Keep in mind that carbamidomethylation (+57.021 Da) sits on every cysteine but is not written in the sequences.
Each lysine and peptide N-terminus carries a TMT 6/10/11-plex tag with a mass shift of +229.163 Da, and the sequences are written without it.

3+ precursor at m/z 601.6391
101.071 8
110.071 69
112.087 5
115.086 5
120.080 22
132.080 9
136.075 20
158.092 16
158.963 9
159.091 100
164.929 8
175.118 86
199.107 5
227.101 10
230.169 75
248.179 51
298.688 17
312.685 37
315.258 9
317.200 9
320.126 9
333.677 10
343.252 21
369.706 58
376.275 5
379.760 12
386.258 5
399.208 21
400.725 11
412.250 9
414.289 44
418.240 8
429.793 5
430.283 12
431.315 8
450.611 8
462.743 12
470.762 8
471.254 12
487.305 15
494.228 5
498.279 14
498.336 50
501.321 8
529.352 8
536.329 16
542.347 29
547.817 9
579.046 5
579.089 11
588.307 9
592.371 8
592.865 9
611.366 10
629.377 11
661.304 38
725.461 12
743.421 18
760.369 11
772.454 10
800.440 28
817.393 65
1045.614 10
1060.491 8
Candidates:
- LAQSNGWGVM(diox)VSHR (prob. 0.90)
PTMs: dioxidation on M10
Chemical formula: C74[13C]4H124N23[15N]O23S
Calculated monoisotopic mass: 1801.9096 Da
Mass error: -7.9 ppm
Share of listed intensity explained: 55%
Residues whose order the peaks leave open: S12-H13
Assignments: 159.091 -> imm. W | 175.118 -> y1 | 230.169 -> tag ion | 110.071 -> imm. H | 817.393 -> y7 | 414.289 -> b2 | 661.304 -> y5 | 542.347 -> b3 | 800.440 -> b6 | 343.252 -> b1 | 399.208 -> y3 | 743.421 -> b5 | 158.092 -> y1-NH3 | 498.279 -> y4 | 760.369 -> y6 | 629.377 -> b4 | 611.366 -> b4-H2O | 315.258 -> a1 | 320.126 -> internal-GVM(diox) | 1060.491 -> y9 | 101.071 -> imm. Q | 112.087 -> imm. R-NH3

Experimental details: Species: Mus musculus. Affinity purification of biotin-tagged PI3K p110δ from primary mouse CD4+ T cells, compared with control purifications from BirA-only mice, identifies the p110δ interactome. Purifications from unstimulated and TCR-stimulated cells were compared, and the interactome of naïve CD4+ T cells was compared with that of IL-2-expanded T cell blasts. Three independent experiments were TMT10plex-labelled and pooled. Sample details: material: CD4+ T cell blasts; extract: streptavidin affinity purification; mixed: p110δ-AviTag vs control pull-down, unstimulated vs TCR-stimulated. The protease used was trypsin. How were the spectra acquired? On Q Exactive Plus, using HCD.